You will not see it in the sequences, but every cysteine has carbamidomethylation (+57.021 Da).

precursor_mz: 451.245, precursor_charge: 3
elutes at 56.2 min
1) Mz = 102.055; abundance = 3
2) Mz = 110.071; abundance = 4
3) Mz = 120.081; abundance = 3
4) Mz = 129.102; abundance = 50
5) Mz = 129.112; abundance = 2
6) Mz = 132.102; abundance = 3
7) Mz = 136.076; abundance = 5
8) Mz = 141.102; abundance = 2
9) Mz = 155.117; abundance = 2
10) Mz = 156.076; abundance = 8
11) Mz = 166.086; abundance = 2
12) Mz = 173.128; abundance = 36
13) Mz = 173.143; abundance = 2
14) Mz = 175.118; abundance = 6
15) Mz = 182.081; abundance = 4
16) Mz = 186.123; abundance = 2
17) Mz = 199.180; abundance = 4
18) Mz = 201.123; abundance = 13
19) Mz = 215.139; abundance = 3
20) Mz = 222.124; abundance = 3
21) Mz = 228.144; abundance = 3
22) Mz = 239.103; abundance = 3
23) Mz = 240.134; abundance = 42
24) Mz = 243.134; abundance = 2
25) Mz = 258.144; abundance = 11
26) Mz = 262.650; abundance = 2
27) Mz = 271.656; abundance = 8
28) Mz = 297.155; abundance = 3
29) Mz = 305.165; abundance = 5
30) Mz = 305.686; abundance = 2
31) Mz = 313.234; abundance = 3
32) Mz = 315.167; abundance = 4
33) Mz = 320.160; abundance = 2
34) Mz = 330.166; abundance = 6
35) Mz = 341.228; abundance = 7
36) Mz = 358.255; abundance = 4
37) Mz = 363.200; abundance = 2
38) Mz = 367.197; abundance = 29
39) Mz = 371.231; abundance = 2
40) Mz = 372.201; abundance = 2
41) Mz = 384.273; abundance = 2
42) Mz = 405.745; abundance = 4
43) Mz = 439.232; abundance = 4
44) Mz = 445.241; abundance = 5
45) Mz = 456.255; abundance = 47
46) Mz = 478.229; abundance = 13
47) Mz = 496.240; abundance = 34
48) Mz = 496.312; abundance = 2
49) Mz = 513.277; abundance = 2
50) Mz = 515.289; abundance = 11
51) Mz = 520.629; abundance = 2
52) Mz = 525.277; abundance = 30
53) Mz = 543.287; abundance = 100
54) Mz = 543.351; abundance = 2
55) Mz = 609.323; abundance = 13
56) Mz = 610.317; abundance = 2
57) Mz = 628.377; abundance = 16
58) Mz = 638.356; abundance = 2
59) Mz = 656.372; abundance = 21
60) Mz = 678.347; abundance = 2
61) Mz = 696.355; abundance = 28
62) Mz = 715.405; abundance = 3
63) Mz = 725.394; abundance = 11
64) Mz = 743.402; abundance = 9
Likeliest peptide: RAIDSLSIEKGY
Reliability: very strong
Modified residues: none | Matched intensity: 81% | Bonds covered: 10 of 11 | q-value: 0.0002 | Protein: Sarcosine dehydrogenase, mitochondrial (SARDH, Q9UL12)
Matched peaks:
imm. E 102.06
a1 129.11
imm. Y 136.08
int. SL-CO 173.13
y1 182.08
int. KG 186.12
int. SL 201.12
int. IE-CO 215.14
b2 228.14
y2 239.10
int. EK-H2O 240.13
int. IE 243.13
int. EK 258.14
int. EKG-H2O 297.16
y5(2+) 305.17
a3 313.23
int. EKG 315.17
int. SIE 330.17
b3 341.23
b7-H2O(2+) 363.20
y3 367.20
int. IEK 371.23
b7(2+) 372.20
b4-NH3 439.23
prec-H2O(3+) 445.24
b4 456.26
y4-H2O 478.23
y4 496.24
a5 515.29
b5-H2O 525.28
b5 543.29
y5 609.32
a6 628.38
b6-H2O 638.36
b6 656.37
y6-H2O 678.35
y6 696.36
a7 715.41
b7-H2O 725.39
b7 743.40

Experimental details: The sample was sourced from Homo sapiens. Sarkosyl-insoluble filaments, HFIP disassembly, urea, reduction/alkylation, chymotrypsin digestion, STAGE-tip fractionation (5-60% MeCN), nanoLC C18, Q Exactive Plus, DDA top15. The sample: material: prefrontal cortex, sarkosyl-insoluble filament extract; clinical group: FTLD-TDP type C; extract: sarkosyl-insoluble, chymotrypsin digest; fraction: 2. The digest was prepared with chymotrypsin. The fragmentation method was HCD, and the measurements were made on Q Exactive Plus.